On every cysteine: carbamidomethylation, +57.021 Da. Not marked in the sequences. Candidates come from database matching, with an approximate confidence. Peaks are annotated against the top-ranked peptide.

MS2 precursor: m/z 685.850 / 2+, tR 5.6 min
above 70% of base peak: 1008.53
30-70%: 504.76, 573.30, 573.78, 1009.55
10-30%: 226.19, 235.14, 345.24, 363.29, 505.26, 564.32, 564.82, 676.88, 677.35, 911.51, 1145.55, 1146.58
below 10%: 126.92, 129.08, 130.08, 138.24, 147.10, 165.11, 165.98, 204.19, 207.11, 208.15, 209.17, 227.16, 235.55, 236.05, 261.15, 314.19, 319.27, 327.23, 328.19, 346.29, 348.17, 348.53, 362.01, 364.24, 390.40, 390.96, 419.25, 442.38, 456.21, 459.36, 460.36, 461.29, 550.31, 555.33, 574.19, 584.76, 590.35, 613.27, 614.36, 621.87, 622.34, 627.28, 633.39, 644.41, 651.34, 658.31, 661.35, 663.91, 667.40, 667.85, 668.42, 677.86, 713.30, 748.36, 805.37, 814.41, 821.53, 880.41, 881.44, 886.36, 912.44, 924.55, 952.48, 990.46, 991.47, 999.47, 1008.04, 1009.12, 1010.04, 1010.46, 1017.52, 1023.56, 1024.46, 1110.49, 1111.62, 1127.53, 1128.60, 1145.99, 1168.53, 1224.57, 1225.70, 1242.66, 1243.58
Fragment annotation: 147.10 y1 | 204.19 y2 | 261.15 y3 | 348.17 y4 | 419.25 y5 | 550.31 y6 | 713.30 y7 | 814.41 y8 | 911.51 y9 | 456.21 y9²⁺ | 1008.53 y10 | 504.76 y10²⁺ | 1145.55 y11 | 573.30 y11²⁺ | 1242.66 y12 | 621.87 y12²⁺ | 226.19 b2 | 363.29 b3 | 460.36 b4 | 952.48 b8 | 1023.56 b9 | 1110.49 b10 | 129.08 y1-H2O | 990.46 y10-H2O | 1127.53 y11-H2O | 564.32 y11-H2O²⁺ | 209.17 b2-NH3 | 345.24 b3-H2O | 442.38 b4-H2O | 676.88 prec-H2O²⁺ | 364.24 b3 13C | 912.44 y9 13C | 1024.46 b9 13C | 1111.62 b10 13C | 1243.58 y12 13C
Call: KPHPPTYMASGGK
ID confidence: confident
Alternative assignments: none close
Elemental formula: C61H95N17O17S
Calculated mass: 1369.6813 Da
Cleavages seen: 12 of 12
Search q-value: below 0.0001
Precursor neutral mass: 1369.685 Da

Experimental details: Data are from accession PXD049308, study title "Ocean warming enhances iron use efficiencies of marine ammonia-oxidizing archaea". The sample analysed here came from Nitrosopumilus maritimus SCM1. Sample details: strain: SCM1; material: whole cells; medium: trace metal clean medium with 1 mM ammonia. Digestion of the proteins employed trypsin. MS/MS acquired on Orbitrap Fusion. Fragments were measured at unit resolution, so match them within 0.5 m/z.